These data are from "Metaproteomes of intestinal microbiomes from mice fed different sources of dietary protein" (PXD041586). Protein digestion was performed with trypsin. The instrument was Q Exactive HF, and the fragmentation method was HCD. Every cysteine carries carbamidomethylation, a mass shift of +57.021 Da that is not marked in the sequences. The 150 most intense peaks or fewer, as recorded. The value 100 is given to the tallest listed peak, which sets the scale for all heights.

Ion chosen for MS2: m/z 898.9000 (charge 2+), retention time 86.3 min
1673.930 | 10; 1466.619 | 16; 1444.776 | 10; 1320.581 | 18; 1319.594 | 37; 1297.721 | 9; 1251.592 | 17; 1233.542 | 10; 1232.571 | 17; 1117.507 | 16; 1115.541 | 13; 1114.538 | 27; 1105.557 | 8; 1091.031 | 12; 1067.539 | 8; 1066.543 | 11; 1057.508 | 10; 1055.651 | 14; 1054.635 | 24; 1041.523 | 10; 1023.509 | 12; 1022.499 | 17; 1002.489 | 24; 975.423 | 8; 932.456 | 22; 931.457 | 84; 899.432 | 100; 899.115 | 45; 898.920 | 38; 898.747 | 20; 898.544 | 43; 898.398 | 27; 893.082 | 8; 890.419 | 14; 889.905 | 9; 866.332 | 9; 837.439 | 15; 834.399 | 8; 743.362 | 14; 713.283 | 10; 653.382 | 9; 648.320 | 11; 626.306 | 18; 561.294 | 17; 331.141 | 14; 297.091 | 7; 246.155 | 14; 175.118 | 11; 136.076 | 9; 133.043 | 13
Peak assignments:
m/z 175.118: y_1+ +R
m/z 561.294: y_5+
m/z 648.320: y_6+ +S
m/z 834.399: y_7+ +W
m/z 931.457: y_8+ +P
m/z 1002.489: y_9+ +A
m/z 1117.507: y_10+ +D
m/z 1232.571: y_11+ +D
m/z 1319.594: y_12+ +S
m/z 1466.619: y_13+ +F
m/z 331.141: b_3+ +LGC
m/z 866.332: b_8+
m/z 889.905: precursor-H2O++
m/z 133.043: imm(C(cam))
m/z 932.456: y_8+ 13C
Match: LGCFSDDAPWSGTLDR - 99%
Formula: C77H113N21O27S
Theoretical neutral mass: 1795.7835 Da
Error: +1.1 ppm
Intensity explained: 33%
Bonds covered: 10 of 15
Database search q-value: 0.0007
Observed mass: 1795.785 Da